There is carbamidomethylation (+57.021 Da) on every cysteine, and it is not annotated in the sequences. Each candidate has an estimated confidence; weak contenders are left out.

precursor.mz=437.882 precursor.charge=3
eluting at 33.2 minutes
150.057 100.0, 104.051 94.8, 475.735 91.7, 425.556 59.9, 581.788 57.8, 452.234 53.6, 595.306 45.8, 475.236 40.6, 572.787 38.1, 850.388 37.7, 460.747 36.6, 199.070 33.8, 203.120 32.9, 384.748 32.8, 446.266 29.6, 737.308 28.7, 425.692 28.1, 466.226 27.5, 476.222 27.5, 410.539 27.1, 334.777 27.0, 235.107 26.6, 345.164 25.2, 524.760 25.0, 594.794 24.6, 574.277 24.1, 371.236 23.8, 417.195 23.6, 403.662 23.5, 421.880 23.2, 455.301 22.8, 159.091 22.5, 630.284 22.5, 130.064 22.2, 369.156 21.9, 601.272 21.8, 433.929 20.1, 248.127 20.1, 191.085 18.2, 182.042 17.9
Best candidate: EWHHFLVVNM
ID confidence: tentative
Other contenders: none
Neutral mass: 1310.624 Da
Annotated peaks:
mz,ion
150.057,y1
737.308,b5
369.156,b5++
850.388,b6
425.692,b6++
475.236,b7++
524.760,b8++
581.788,b9++
466.226,b7-H2O++
572.787,b9-H2O++
104.051,Imm-M
159.091,Imm-W

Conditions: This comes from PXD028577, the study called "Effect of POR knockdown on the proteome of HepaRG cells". The origin of the sample is Homo sapiens. Recorded for this sample: strain: HepaRG; material: differentiated HepaRG cells; genotype: vector control. Digestion of the proteins employed trypsin. For these measurements the instrument was 6550 iFunnel Q-TOF LC/MS.